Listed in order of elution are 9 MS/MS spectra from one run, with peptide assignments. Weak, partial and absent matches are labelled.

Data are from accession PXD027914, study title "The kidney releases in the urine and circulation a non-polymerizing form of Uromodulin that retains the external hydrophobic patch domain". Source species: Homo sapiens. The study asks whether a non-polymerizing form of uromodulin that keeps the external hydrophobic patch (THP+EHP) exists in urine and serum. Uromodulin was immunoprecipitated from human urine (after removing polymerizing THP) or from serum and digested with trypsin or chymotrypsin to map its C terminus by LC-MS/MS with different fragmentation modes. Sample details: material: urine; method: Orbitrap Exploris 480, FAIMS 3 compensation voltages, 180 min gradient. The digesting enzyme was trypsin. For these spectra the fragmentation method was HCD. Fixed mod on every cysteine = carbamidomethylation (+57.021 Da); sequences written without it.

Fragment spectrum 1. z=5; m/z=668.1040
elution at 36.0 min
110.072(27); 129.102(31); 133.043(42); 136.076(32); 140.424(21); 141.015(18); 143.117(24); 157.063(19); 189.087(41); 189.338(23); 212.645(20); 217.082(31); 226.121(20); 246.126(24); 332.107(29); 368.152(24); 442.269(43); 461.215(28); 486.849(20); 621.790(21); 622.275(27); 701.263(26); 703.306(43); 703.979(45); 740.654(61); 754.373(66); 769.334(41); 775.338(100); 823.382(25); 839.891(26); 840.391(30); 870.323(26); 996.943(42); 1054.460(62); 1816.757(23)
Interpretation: IGLSAPSNCISEDEGQNHQGQSCIHRPCGK (prob. 90%)
Precursor error: +0.2 ppm
Annotation: 110.072 is H immonium, 129.102 is y1-H2O, 133.043 is C(cam) immonium, 143.117 is a2, 189.087 is int(SE-CO), 217.082 is int(SE), 332.107 is int(SED), 442.269 is b5, 461.215 is y4, 621.790 is y10²⁺, 703.306 is y18³⁺, 754.373 is y6, 775.338 is y20³⁺, 839.891 is y14²⁺, 840.391 is y14²⁺ iso1, 996.943 is y17²⁺, 1054.460 is y18²⁺

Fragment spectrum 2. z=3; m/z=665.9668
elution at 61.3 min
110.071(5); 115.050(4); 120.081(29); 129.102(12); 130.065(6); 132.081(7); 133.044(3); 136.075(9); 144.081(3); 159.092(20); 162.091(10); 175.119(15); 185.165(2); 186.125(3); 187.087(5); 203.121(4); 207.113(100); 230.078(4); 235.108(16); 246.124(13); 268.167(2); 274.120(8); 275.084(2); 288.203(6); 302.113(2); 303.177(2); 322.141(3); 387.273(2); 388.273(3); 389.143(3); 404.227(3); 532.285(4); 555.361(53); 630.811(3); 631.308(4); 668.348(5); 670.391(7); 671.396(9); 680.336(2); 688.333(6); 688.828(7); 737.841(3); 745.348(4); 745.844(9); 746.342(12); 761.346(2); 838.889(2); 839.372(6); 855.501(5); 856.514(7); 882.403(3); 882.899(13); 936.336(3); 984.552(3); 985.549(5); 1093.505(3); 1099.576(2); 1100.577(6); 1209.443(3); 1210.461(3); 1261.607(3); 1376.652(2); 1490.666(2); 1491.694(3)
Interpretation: unknown

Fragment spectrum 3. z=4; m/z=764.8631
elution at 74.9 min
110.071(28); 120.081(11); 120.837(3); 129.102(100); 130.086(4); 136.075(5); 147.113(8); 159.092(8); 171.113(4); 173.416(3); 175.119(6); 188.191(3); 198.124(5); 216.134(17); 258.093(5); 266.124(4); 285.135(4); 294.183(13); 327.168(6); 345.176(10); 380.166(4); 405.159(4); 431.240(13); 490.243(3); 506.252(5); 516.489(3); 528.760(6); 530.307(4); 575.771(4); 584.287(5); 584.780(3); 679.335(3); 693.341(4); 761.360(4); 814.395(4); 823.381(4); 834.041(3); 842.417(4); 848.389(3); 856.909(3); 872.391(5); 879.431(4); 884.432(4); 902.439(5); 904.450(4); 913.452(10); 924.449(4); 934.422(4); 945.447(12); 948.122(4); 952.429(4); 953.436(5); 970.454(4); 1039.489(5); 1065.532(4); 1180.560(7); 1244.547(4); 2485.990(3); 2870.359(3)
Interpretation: SKEGSIWNHQPCFLKDWEM[Oxidation]HVHFK (prob. 90%)
Precursor error: +0.4 ppm
Annotation: 110.071 is H immonium, 120.081 is F immonium, 129.102 is y1-H2O, 130.086 is y1-NH3, 147.113 is y1, 159.092 is W immonium, 198.124 is b2-H2O, 216.134 is b2, 294.183 is y2, 327.168 is b3-H2O, 345.176 is b3, 380.166 is int(NHQ), 405.159 is int(PCF), 431.240 is y3, 530.307 is y4, 575.771 is b10-NH3²⁺, 584.287 is b10²⁺, 761.360 is int(PCFLKD), 814.395 is y6, 884.432 is b8-H2O, 902.439 is b8, 945.447 is y14²⁺, 1039.489 is b9, 1065.532 is y8-CH4SO, 1180.560 is y9-CH4SO, 1244.547 is y9

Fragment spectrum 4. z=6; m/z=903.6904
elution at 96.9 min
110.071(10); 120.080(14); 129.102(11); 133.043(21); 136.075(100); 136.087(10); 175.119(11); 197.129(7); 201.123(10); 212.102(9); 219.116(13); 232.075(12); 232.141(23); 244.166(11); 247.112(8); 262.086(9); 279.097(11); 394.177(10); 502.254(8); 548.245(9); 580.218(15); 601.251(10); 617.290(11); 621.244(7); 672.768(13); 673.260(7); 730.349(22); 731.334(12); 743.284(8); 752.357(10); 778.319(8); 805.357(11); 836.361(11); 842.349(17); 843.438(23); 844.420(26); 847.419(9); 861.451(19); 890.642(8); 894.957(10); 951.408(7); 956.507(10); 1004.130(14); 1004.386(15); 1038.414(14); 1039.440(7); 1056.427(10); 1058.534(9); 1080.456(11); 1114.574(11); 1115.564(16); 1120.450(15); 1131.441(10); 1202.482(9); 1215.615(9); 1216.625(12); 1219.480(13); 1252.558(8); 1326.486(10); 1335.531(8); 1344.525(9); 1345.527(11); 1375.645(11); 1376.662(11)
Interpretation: unknown

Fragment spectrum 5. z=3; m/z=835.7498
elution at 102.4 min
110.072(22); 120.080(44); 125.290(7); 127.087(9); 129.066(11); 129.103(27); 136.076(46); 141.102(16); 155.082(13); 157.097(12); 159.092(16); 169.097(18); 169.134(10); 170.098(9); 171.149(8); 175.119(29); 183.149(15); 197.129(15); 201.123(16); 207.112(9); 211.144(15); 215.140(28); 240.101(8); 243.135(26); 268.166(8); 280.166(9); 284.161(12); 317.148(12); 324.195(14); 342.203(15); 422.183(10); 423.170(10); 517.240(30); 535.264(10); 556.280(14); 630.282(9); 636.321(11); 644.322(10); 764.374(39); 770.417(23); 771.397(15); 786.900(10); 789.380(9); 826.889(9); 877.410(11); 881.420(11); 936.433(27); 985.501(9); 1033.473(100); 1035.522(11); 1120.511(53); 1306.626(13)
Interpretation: unidentified

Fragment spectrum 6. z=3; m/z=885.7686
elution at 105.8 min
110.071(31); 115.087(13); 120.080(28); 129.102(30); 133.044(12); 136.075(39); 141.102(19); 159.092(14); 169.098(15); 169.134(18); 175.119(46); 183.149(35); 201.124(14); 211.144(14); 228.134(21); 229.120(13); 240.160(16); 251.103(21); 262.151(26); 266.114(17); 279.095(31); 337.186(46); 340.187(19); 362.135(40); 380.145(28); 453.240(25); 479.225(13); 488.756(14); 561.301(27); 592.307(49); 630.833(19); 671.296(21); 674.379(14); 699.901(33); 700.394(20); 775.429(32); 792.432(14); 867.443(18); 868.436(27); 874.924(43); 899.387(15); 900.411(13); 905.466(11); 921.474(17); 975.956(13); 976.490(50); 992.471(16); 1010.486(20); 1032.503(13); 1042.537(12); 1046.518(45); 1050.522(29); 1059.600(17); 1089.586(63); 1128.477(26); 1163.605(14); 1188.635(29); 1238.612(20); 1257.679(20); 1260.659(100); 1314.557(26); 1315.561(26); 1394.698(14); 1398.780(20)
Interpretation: [Gln->pyro-Glu]-QGPVNLLSDPEQGVEVTGQYEREK (prob. 90%)
Precursor error: +0.6 ppm
Annotation: 129.102 is y1-H2O, 136.075 is Y immonium, 266.114 is b3, 479.225 is b5, 561.301 is y4, 592.307 is b6, 792.432 is b8, 874.924 is y15²⁺, 975.956 is y17²⁺, 992.471 is y8-H2O, 1010.486 is y8, 1032.503 is y18²⁺, 1238.612 is y10, 1394.698 is y12

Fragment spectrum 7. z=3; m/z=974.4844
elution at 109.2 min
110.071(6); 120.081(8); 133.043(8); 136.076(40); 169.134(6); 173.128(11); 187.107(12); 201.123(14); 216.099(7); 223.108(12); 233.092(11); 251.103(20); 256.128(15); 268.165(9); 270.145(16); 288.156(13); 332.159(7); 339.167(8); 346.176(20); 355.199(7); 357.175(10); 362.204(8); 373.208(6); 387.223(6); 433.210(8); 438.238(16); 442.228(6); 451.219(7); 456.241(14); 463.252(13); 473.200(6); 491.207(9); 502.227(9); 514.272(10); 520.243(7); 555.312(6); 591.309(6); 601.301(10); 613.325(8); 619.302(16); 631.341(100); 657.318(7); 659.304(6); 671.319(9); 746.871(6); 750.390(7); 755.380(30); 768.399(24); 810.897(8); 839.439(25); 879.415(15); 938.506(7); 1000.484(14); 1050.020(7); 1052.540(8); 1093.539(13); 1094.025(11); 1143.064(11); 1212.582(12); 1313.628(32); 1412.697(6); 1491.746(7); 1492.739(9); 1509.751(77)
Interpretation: unknown

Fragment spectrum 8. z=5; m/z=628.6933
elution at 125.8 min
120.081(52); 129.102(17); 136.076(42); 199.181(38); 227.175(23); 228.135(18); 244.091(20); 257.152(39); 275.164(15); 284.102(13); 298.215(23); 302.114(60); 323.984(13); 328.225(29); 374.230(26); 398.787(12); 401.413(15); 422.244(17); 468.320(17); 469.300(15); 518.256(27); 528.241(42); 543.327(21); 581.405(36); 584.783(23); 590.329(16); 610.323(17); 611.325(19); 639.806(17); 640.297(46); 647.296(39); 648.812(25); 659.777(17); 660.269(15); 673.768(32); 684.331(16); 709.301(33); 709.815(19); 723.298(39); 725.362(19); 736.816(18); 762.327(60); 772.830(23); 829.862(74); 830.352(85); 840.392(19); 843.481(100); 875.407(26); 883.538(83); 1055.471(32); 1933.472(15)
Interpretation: unassigned

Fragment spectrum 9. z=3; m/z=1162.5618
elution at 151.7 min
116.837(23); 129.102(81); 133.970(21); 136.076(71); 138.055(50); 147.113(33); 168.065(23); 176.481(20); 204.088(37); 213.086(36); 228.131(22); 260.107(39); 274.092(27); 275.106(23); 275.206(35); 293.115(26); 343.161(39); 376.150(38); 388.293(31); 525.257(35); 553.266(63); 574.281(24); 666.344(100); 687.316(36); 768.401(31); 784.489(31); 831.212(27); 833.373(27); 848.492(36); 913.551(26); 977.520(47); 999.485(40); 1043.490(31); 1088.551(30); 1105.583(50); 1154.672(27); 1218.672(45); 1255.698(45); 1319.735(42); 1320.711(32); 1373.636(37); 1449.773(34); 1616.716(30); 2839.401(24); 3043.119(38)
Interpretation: [Gln->pyro-Glu]-QVLDNLTM[Oxidation]EKSDLEMQYETLQEELM[Oxidation]ALKK (prob. 90%)
Precursor error: -0.8 ppm
Annotation: 129.102 is y1-H2O, 136.076 is Y immonium, 147.113 is y1, 260.107 is int(MQ), 275.206 is y2, 293.115 is int(YE), 343.161 is int(LDN), 388.293 is y3, 553.266 is b5, 666.344 is b6, 687.316 is b12²⁺, 784.489 is y7-CH4SO, 848.492 is y7, 977.520 is y8, 1043.490 is b9, 1088.551 is y9-NH3, 1105.583 is y9, 1154.672 is y10-CH4SO, 1218.672 is y10, 1319.735 is y11, 1373.636 is b12